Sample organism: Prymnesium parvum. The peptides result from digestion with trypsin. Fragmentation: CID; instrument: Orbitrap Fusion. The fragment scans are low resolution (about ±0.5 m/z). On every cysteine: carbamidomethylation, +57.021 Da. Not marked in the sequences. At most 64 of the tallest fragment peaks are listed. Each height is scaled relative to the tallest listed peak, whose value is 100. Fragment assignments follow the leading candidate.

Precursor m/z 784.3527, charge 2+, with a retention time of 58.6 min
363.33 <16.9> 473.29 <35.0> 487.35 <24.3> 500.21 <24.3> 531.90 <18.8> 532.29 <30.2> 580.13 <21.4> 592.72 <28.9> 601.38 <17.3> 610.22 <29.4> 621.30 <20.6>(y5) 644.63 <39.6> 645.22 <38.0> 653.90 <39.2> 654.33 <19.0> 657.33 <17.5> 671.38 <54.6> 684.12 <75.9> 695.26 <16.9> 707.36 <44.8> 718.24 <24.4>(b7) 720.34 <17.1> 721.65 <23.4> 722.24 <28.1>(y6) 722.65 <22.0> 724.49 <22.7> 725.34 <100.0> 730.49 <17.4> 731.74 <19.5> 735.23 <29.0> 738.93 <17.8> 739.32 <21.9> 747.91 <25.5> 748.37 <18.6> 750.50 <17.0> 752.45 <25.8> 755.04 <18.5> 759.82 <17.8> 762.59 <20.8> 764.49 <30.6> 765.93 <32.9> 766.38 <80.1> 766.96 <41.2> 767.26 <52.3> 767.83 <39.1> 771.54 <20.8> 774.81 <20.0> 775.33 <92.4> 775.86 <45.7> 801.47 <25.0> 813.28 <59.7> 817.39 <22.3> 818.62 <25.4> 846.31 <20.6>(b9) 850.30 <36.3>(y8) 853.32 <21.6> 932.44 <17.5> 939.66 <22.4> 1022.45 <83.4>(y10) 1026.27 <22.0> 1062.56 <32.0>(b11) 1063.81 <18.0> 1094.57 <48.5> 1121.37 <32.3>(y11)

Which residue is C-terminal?
Arginine, i.e. R.

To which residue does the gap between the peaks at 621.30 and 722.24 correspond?
The two peaks differ by 100.94; this matches threonine (T), residue mass 101.05.

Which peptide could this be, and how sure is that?
TVVM(ox)VGDGATDMEAR (prob. 99%)